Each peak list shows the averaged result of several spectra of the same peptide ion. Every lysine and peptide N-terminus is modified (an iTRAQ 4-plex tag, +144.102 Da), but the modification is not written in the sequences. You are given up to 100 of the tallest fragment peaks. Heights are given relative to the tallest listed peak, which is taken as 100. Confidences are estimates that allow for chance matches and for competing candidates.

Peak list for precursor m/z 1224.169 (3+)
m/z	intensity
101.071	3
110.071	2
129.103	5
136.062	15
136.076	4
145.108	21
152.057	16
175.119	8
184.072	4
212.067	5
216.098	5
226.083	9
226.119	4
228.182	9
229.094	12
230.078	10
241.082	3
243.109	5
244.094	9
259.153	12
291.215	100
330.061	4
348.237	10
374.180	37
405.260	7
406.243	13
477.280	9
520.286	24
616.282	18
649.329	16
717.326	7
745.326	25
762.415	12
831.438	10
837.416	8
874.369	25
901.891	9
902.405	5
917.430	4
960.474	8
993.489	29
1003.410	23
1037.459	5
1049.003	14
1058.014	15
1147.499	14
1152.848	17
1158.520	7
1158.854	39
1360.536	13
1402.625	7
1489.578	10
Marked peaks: imm. Q (101.071), tag ion (145.108), internal-TN (216.098), internal-ND (230.078), internal-QN (243.109), internal-DQ (244.094), b1 (259.153), y1 (291.215), b2 (374.180), y2 (406.243), y3 (520.286), b4 (616.282), y4 (649.329), a5 (717.326), b5 (745.326), y5 (762.415), y6-98 (831.438), b6 (874.369), y7-98 (960.474), b7 (1003.410), b15^2+ (1037.459), b10 (1360.536), b11 (1489.578)
Plausible peptides:
1. NDQNEEEQNDEPTNKNS(ph)EEES(ph)IENDK (0.85)
2. NDQNEEEQNDEPT(ph)NKNSEEES(ph)IENDK (0.10)
The doubt is over which residue is modified.
Mods: phosphorylation on S17 and phosphorylation on S21; Elemental formula: C131[13C]9H222N39[15N]3O69P2; Explained intensity: 58%; Cleavages seen: 14 of 25; Residues the ladder does not order: Q3-N4, Q8-D10, P12-K15, N16-S21

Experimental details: organism=Plasmodium falciparum. Fragmentation used: HCD.